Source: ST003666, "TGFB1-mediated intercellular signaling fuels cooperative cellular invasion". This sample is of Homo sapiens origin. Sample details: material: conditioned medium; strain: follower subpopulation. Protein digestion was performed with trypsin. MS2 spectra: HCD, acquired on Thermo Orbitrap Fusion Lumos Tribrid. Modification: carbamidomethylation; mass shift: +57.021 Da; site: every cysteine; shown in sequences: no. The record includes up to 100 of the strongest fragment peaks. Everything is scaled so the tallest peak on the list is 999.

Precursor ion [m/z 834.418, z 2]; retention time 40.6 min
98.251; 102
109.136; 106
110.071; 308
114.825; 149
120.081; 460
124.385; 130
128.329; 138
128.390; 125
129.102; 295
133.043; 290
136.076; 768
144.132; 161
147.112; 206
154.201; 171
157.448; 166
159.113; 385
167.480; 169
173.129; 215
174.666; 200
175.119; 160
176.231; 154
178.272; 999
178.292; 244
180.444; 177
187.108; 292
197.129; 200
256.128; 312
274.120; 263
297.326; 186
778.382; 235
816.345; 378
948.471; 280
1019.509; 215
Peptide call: SVSVEFAVAATDCIAK
How sure: 0.85
Competing matches: another sequence or form, 0.15
Molecular formula: C72H118N18O25S
Theoretical neutral mass: 1666.8236 Da
Share of listed intensity explained: 34%
Backbone bonds with an ion: 5 of 15
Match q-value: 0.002
From protein: Alpha-2-HS-glycoprotein (AHSG, P12763)
Protein positions: 196-211
Termini: one end was not made by the enzyme
Order not shown by the fragments: S1-V2, S3-F6, V8-A9, A10-A15
What each peak is:
mz,ion
120.081,imm(F)
129.102,y1-H2O+
133.043,imm(C(cam))
147.112,y1+
159.113,a2+
187.108,b2+
256.128,b3-H2O+
778.382,y7+
948.471,y9+
1019.509,y10+